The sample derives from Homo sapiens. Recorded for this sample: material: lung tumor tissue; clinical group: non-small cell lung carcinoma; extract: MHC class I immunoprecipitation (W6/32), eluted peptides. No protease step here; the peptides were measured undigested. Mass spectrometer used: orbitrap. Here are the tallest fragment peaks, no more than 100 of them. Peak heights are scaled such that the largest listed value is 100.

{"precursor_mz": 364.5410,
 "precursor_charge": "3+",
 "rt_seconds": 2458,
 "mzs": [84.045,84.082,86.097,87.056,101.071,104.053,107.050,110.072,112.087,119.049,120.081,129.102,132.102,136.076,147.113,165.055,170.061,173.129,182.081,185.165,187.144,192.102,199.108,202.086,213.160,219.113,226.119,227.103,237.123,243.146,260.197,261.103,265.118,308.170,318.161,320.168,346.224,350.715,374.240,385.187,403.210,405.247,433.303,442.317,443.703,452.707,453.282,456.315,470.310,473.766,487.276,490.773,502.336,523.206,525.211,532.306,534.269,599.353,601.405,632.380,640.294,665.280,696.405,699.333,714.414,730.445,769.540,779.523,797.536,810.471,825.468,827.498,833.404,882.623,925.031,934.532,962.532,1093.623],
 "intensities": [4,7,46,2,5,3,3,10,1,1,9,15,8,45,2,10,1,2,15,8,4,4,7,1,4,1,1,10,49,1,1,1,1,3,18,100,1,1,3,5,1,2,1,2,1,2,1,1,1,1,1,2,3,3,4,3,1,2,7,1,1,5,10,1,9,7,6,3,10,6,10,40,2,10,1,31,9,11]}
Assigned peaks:
132.102 → y1
260.197 → y2
374.240 → y3
502.336 → y4
601.405 → y5
730.445 → y6
827.498 → y7
265.118 → b2
810.471 → y7-NH3
405.247 → y7-H2O^2+
487.276 → y8-NH3^2+
237.123 → a2
470.310 → internal VKNK
696.405 → internal PEVKNK
84.045 → immonium E-H2O
84.082 → immonium K-NH3
86.097 → immonium L/I
87.056 → immonium N
136.076 → immonium Y
Ranked matches:
  TYPEVKNKL	high, 99%
PTMs: none | Calculated monoisotopic mass: 1090.6023 Da | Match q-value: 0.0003 | From protein: Ras GTPase-activating-like protein IQGAP2 (IQGAP2, Q13576) | Position in protein: 1036-1044 | Protein's organism: Homo sapiens | Order not shown by the fragments: T1-Y2